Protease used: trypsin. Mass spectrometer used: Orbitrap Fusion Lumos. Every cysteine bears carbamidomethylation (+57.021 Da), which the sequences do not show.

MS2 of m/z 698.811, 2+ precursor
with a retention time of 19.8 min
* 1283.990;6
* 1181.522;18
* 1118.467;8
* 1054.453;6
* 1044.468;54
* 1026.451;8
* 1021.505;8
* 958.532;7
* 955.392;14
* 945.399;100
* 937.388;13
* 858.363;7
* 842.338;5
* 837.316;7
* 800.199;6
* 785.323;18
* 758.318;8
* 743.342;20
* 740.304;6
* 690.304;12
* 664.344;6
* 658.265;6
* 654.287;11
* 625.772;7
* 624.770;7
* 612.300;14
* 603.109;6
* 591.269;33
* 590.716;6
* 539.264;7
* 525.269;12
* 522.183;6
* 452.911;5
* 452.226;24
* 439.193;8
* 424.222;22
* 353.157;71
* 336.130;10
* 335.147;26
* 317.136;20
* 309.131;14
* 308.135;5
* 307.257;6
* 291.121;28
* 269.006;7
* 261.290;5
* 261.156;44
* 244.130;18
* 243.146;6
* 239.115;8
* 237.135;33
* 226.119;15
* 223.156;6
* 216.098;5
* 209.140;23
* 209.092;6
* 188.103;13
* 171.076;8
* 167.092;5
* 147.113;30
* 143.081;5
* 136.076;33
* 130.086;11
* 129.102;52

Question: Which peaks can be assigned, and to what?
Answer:
m/z 945.399: y(8)
m/z 353.157: b(3)
m/z 1044.468: y(9)
m/z 129.102: y(1)-H2O
m/z 261.156: y(2)
m/z 136.076: Y immonium
m/z 591.269: y(10)++
m/z 237.135: int HV
m/z 147.113: y(1)
m/z 335.147: b(3)-H2O
m/z 452.226: b(4)
m/z 209.140: int HV-CO
m/z 424.222: y(3)
m/z 743.342: y(6)
m/z 1181.522: y(10)
m/z 244.130: y(2)-NH3
m/z 785.323: b(7)
m/z 955.392: b(9)-H2O
m/z 612.300: y(5)
m/z 188.103: a(2)
m/z 525.269: y(4)
m/z 690.304: parent-NH3++
m/z 654.287: b(6)
m/z 130.086: y(1)-NH3
m/z 336.130: b(3)-NH3
m/z 239.115: int TH
m/z 439.193: int HVSD
m/z 1026.451: y(9)-H2O
m/z 1118.467: b(10)-H2O
m/z 539.264: b(5)
m/z 858.363: y(7)
m/z 243.146: y(2)-H2O
m/z 216.098: b(2)

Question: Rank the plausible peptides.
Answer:
* NTHVSDMSTYNK (0.99)

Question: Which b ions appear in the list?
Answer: b2, b3, b4, b5, b6 and b7.

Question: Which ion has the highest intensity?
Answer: The m/z 945.399 peak is y(8), meaning the last 8 residues (SDMSTYNK), charge 1+.

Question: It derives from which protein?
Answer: Hypothetical lipoprotein (Fjoh_1698, A5FJ83), residues 340 to 351.

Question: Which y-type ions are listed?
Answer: y1, y2, y3, y4, y5, y6, y7, y8, y9 and y10.